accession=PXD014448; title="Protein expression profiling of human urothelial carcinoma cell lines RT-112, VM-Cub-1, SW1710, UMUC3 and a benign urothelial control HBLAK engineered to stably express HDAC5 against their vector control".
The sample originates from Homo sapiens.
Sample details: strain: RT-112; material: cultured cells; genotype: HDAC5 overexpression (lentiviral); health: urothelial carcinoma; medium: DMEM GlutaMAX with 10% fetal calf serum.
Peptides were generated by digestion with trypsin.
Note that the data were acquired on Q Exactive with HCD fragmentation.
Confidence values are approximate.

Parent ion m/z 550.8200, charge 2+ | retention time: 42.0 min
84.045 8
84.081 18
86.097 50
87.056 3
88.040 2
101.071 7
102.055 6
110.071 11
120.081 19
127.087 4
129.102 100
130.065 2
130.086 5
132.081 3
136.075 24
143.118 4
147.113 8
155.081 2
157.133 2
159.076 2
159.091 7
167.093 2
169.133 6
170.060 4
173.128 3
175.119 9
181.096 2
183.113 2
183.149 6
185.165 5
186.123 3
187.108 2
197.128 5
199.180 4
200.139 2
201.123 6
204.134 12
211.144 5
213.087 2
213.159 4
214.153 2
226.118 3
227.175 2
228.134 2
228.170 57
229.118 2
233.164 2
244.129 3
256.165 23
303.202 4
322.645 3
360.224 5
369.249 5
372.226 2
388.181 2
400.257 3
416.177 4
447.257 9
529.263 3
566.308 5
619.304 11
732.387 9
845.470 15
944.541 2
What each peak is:
mz,ion
147.113,y1 +K
204.134,y2 +G
303.202,y3 +V
360.224,y4 +G
447.257,y5 +S
619.304,y7 +GD
732.387,y8 +I
845.470,y9 +L
944.541,y10 +V
256.165,b2 +(+57.02)-VV
369.249,b3 +L
130.086,y1-NH3
186.123,y2-H2O
187.108,y2-NH3
129.102,a1
228.170,a2
185.165,internal VL-CO
199.180,internal LI-CO
213.159,internal VL
226.118,internal SGV-H2O
227.175,internal LI
244.129,internal SGV
84.081,Imm-K-NH3
86.097,Imm-L/I
88.040,Imm-D
Likeliest peptide: (+57.02)-VVLIGDSGVGK (90%)
Modified residues: carbamidomethylation on the N-terminus
Calculated mass: 1099.6237 Da
Share of listed intensity explained: 66%
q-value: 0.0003
Order taken from the database: G5-D6